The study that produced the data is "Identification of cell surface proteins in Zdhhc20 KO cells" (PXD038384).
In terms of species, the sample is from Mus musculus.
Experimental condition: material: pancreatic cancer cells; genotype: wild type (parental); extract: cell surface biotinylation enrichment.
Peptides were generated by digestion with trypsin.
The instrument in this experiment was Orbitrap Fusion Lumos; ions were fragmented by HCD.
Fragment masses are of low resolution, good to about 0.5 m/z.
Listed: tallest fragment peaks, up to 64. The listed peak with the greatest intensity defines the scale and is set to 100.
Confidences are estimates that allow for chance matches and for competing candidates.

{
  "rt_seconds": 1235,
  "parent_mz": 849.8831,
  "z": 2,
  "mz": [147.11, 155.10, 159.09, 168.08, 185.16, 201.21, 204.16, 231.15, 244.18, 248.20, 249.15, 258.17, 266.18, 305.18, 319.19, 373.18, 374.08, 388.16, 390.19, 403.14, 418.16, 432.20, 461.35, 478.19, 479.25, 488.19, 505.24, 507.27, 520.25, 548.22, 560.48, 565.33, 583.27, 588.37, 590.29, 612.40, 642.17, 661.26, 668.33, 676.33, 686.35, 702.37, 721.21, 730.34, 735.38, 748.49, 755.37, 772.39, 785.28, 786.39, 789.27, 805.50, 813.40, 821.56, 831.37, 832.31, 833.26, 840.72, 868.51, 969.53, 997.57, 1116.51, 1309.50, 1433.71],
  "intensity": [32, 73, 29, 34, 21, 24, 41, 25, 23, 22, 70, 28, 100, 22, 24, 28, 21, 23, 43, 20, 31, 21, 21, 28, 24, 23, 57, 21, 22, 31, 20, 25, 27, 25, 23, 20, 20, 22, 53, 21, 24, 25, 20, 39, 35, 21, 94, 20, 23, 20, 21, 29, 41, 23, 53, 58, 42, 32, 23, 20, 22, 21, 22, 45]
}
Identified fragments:
- y1 +K, 147.11
- y3 +NE, 390.19
- y4 +D, 505.24
- y5 +Y, 668.33
- y6 +S, 755.37
- y7 +I, 868.51
- y8 +T, 969.53
- y9 +F, 1116.51
- y12 +STE, 1433.71
- b2 +HQ, 266.18
- b5 +STE, 583.27
- b6 +F, 730.34
- b7 +T, 831.37
- b11, 1309.50
- y2-H2O, 258.17
- y3-NH3, 373.18
- y4-NH3, 488.19
- y13-H2O 2+, 772.39
- b2-H2O, 248.20
- b2-NH3, 249.15
- b5-H2O, 565.33
- b7-H2O, 813.40
- a6, 702.37
- precursor-H2O 2+, 840.72
Peptide call: HQSTEFTISYDNEK
Assignment confidence: very high, 99%
Other candidates: none in contention
Modifications: none | Theoretical neutral mass: 1697.7533 Da | Share of listed intensity explained: 47% | Protein's organism: Mus musculus | Residues the ladder does not order: H1-Q2, S3-E5, N12-E13